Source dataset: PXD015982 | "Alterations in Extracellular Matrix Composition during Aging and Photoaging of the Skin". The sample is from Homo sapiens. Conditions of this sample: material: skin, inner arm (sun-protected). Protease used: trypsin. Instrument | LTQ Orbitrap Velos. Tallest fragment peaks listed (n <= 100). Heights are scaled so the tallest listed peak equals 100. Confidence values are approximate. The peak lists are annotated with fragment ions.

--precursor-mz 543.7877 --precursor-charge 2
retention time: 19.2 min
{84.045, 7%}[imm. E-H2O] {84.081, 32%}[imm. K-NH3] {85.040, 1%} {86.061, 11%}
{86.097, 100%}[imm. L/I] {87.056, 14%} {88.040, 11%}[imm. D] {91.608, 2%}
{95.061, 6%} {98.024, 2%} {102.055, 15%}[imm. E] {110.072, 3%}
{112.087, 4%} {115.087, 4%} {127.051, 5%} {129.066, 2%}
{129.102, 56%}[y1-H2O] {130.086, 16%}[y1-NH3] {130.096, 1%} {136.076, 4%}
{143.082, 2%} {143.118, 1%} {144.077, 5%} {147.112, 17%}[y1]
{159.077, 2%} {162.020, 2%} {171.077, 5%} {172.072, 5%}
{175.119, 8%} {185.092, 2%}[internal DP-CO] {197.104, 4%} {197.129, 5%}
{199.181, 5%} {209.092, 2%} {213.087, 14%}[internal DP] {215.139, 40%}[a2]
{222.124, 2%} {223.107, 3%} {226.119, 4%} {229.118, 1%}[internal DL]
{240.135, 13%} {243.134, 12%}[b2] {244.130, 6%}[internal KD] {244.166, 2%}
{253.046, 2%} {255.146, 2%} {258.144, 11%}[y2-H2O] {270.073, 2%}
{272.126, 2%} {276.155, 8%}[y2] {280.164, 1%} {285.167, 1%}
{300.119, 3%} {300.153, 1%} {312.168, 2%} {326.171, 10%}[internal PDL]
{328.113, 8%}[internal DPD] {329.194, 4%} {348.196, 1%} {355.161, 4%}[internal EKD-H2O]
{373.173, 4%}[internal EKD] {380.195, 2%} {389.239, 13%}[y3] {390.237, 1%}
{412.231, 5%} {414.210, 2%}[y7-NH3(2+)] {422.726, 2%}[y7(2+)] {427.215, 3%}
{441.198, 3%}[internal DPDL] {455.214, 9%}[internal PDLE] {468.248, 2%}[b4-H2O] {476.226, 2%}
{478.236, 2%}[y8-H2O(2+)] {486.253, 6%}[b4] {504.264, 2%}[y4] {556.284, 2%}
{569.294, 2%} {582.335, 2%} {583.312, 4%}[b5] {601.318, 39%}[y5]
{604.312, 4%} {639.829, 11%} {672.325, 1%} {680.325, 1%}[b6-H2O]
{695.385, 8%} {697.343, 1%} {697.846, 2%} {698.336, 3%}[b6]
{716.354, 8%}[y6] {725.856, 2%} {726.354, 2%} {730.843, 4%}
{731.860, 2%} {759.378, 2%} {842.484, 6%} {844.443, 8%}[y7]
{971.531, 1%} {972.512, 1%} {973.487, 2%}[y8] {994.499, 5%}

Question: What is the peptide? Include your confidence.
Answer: LEKDPDLEK (99%)

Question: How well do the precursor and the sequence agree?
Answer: Calculation gives m/z 543.7875, hence an error of +0.4 ppm.